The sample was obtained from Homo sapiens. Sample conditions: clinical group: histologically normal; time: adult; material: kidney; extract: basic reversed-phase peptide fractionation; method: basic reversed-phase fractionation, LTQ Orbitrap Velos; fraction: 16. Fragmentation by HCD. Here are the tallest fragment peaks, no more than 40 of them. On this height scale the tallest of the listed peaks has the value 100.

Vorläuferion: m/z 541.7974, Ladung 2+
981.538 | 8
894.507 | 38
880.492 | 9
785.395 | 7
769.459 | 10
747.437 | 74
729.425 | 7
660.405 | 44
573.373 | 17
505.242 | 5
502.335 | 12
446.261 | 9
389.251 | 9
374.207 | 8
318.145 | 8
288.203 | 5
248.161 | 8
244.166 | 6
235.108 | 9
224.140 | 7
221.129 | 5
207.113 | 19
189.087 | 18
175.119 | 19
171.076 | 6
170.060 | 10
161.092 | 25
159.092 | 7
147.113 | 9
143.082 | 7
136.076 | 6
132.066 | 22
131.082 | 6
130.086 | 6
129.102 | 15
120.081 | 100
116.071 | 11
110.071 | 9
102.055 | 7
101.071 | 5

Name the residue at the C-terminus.
R (arginine).

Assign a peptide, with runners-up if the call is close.
TSFSSALTLR
Confidence in the match: 0.99

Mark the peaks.
120.081 [immonium F], 161.092 [a2], 171.076 [b2-H2O], 175.119 [y1], 189.087 [b2], 207.113 [int. SF-CO], 235.108 [int. SF], 288.203 [y2], 318.145 [b3-H2O], 389.251 [y3], 502.335 [y4], 573.373 [y5], 660.405 [y6], 729.425 [y7-H2O], 747.437 [y7], 894.507 [y8], 981.538 [y9]

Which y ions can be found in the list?
y1, y2, y3, y4, y5, y6, y7, y8 and y9.

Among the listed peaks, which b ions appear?
b2.

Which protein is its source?
Cubilin (CUBN, O60494), residues 1706 to 1715.